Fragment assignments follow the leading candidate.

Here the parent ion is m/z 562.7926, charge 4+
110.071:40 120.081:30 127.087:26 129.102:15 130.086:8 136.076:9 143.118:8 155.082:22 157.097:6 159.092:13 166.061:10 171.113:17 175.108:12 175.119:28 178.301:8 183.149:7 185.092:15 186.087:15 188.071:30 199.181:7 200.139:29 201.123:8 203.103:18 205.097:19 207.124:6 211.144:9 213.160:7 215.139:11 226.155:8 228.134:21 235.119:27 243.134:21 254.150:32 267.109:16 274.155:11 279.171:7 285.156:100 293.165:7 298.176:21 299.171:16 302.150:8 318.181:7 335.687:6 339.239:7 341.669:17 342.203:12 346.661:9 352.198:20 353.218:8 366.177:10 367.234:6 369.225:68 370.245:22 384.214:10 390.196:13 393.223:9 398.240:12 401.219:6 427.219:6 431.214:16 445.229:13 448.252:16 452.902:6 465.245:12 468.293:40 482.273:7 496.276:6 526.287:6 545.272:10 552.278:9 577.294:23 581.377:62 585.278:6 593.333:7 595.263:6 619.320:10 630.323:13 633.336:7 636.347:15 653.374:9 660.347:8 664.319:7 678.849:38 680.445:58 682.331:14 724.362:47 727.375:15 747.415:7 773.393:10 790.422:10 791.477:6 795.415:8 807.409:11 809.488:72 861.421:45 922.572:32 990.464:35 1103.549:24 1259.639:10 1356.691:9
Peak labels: 175.119 is y1 +R | 448.252 is y4 +TAT | 577.294 is y5 +E | 724.362 is y6 +F | 861.421 is y7 +H | 431.214 is y7²⁺ | 990.464 is y8 +E | 1103.549 is y9 +L | 552.278 is y9²⁺ | 1259.639 is y11 +GV | 630.323 is y11²⁺ | 1356.691 is y12 +P | 678.849 is y12²⁺ | 452.902 is y12³⁺ | 727.375 is y13²⁺ +P | 235.119 is b2 +PH | 682.331 is b6 | 341.669 is b6²⁺ | 795.415 is b7 +L | 664.319 is b6-H2O | 207.124 is a2 | 254.150 is int PGV | 342.203 is int VLE | 367.234 is int PGVL | 496.276 is int PGVLE | 593.333 is int PPGVLE | 633.336 is int PGVLEH | 110.071 is H immonium | 120.081 is F immonium
Hits:
- PHGKFDLPPGVLEHFETATR	confident, 99%
PTMs: none | Elemental formula: C103H154N28O29 | Calculated mass: 2247.1437 Da | Explained intensity: 32% | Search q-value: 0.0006 | Precursor neutral mass: 2247.141 Da | Termini: one end was not made by the enzyme | Residues whose order the peaks leave open: P1-H2, G3-D6, G10-V11, T17-T19

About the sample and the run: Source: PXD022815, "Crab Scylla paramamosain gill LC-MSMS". The sample under study is from Scylla paramamosain. Proteins were digested with trypsin. Acquired on Orbitrap Fusion Lumos with HCD.